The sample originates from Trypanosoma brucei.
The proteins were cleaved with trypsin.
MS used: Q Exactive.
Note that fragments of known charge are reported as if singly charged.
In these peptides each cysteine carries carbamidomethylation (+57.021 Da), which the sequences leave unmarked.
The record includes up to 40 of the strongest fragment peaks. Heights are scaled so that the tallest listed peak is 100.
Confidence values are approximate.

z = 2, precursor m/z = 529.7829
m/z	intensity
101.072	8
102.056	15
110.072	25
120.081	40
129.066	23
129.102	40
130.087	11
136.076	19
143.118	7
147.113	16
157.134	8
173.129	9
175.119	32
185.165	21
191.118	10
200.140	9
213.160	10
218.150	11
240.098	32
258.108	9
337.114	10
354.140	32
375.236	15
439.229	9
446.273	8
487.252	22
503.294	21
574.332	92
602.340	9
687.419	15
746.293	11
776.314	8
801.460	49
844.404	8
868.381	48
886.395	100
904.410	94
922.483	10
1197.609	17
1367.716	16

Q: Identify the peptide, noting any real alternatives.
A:
1) EQNIAQSLR - secure

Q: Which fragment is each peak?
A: 101.072 (immonium Q), 102.056 (a1), 175.119 (y1), 240.098 (b2-H2O), 258.108 (b2), 354.140 (b3-H2O), 375.236 (y3), 503.294 (y4), 574.332 (y5), 687.419 (y6), 801.460 (y7)

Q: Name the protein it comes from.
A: Uncharacterized protein (Tb04.2H8.730, Q583Y3), residues 14 to 22.

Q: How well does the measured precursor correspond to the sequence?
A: With a calculated m/z of 529.7831, the error comes to -0.4 ppm.

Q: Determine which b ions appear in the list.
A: b2.

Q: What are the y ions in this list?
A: y1, y3, y4, y5, y6 and y7.